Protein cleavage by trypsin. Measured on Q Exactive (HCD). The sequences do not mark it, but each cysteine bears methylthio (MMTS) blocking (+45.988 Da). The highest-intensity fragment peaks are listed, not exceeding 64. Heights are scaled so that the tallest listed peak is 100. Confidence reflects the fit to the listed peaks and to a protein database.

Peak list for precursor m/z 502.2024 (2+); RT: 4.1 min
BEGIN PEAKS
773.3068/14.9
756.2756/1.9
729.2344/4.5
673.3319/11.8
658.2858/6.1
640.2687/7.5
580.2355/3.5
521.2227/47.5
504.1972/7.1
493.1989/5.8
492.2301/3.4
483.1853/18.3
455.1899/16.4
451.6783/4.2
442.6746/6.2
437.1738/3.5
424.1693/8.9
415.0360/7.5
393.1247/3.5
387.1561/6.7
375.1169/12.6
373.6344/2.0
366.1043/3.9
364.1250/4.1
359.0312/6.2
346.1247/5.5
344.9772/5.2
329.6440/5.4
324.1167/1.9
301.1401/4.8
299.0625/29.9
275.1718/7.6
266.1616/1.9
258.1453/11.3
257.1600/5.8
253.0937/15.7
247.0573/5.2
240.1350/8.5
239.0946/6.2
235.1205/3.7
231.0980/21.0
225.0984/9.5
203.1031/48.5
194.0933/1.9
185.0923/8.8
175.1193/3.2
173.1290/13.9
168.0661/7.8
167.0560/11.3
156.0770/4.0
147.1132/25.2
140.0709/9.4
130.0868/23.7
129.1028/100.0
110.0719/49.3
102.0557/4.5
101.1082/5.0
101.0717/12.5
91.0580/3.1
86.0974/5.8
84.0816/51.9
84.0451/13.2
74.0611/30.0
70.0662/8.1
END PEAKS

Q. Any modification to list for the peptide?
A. No modifications to list.

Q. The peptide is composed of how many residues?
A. Number of residues: 8.

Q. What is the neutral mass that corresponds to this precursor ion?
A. (m/z − 1.00728) × 2 = 1002.390 Da.

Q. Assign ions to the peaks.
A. 147.1132 (y1 +K), 275.1718 (y2 +Q), 424.1693 (y3 +C), 521.2227 (y4 +P), 658.2858 (y5 +H), 329.6440 (y5^2), 773.3068 (y6 +D), 387.1561 (y6^2), 451.6783 (y7^2 +E), 231.0980 (b2 +TE), 346.1247 (b3 +D), 483.1853 (b4 +H), 580.2355 (b5 +P), 729.2344 (b6 +C), 129.1028 (y1-H2O), 130.0868 (y1-NH3), 257.1600 (y2-H2O), 258.1453 (y2-NH3), 504.1972 (y4-NH3), 756.2756 (y6-NH3), 442.6746 (y7-H2O^2), 74.0611 (a1), 203.1031 (a2), 455.1899 (a4), 493.1989 (precursor-H2O^2), 225.0984 (internal-DH-CO), 235.1205 (internal-HP), 247.0573 (internal-PC), 253.0937 (internal-DH), 375.1169 (internal-PCQ), 70.0662 (immonium P), 84.0451 (immonium E-H2O), 84.0816 (immonium K-NH3), 101.0717 (immonium Q), 101.1082 (immonium K), 102.0557 (immonium E), 110.0719 (immonium H)

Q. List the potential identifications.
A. TEDHPCQK (0.99)

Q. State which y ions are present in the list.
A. y1, y2, y3, y4, y5, y6 and y7.

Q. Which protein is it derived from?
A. DNA-directed RNA polymerase II subunit RPB9 (POLR2I, P36954), residues 81 to 88.

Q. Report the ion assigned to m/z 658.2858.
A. The signal at m/z 658.2858 is annotated y5: the last 5 residues (HPCQK), charge 1+.

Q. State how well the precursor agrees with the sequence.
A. The calculated m/z comes out at 502.2022, for an error of +0.3 ppm.